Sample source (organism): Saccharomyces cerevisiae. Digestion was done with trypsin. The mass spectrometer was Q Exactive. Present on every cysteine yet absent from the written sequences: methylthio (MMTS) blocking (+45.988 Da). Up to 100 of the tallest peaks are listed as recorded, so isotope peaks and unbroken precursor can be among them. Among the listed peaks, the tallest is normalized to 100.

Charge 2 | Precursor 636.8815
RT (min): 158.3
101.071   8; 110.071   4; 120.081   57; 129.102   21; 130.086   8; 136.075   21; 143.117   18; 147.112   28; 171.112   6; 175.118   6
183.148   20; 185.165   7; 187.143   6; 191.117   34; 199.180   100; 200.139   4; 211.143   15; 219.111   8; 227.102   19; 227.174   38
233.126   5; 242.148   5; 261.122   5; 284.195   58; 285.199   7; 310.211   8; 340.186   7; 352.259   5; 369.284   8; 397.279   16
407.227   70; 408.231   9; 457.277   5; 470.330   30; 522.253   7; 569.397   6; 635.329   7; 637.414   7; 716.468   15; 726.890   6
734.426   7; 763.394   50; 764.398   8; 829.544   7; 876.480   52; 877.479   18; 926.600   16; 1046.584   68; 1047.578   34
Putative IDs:
#1 LIGILGALDPYK 99%
Share of listed intensity explained: 64%
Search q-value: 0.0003
Protein: Serine/threonine-protein kinase TOR2 (TOR2, P32600)
Residues whose order the peaks leave open: G6-L8, P10-Y11
Peak labels: 147.112 y1 +K, 407.227 y3 +PY, 522.253 y4 +D, 763.394 y7 +GAL, 876.480 y8 +L, 1046.584 y10 +GI, 227.174 b2 +LI, 284.195 b3 +G, 397.279 b4 +I, 129.102 y1-H2O, 130.086 y1-NH3, 199.180 a2, 369.284 a4, 143.117 IG-CO internal, 171.112 IG internal, 233.126 PY-CO internal, 242.148 LGA internal, 261.122 PY internal, 136.075 immonium Y, 285.199 b3 isotope, 408.231 y3 isotope, 764.398 y7 isotope, 877.479 y8 isotope